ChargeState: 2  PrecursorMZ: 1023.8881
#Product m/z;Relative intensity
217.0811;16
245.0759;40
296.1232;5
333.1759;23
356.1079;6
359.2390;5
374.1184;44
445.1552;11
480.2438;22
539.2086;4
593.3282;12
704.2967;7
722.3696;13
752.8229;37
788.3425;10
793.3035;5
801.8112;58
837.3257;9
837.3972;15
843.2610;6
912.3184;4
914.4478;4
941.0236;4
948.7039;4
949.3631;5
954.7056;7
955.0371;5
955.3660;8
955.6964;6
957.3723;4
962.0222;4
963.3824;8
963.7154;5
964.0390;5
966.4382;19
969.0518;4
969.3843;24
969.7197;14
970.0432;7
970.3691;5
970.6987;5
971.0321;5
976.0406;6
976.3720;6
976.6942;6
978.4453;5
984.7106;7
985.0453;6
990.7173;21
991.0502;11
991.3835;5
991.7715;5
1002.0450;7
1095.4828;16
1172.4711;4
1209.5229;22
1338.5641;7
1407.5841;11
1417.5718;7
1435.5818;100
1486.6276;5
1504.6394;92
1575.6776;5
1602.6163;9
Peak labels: a2 at 217.0811; b2 at 245.0759; y3 at 333.1759; b3-H2O at 356.1079; b3 at 374.1184; b4 at 445.1552; y4 at 480.2438; y5 at 593.3282; y12-H3PO4 2+ at 704.2967; y6 at 722.3696; y13-H3PO4 2+ at 752.8229; y14-H3PO4 2+ at 788.3425; y13-NH3 2+ at 793.3035; y13 2+ at 801.8112; y14 2+ at 837.3257; y7 at 837.3972; y16-H2O 2+ at 957.3723; y8 at 966.4382; y9 at 1095.4828; y10 at 1209.5229; y11 at 1338.5641; y12-H3PO4 at 1407.5841; y13-H3PO4 at 1504.6394; y14-H3PO4 at 1575.6776; y13 at 1602.6163
Putative peptide: DEEAPS(+79.97)ENEEDELFGEK (prob. 99%)
Modifications: phosphorylation on S6 | Formula: C81H120N19O41P | Calculated mass: 2045.7627 Da | Precursor error: -0.5 ppm | Matched intensity: 59% | Order not fixed by the main ion series: D1-E2, P5-S6, G15-K17

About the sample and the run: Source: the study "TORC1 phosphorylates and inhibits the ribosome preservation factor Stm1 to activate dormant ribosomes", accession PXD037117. Organisms in this study: Saccharomyces cerevisiae and Homo sapiens. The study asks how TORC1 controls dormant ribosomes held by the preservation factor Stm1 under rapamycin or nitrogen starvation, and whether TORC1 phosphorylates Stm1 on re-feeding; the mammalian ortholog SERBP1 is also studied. Experimental condition: extract: phosphopeptides (Fe(III)-IMAC enrichment). These spectra were measured on Orbitrap Fusion Lumos.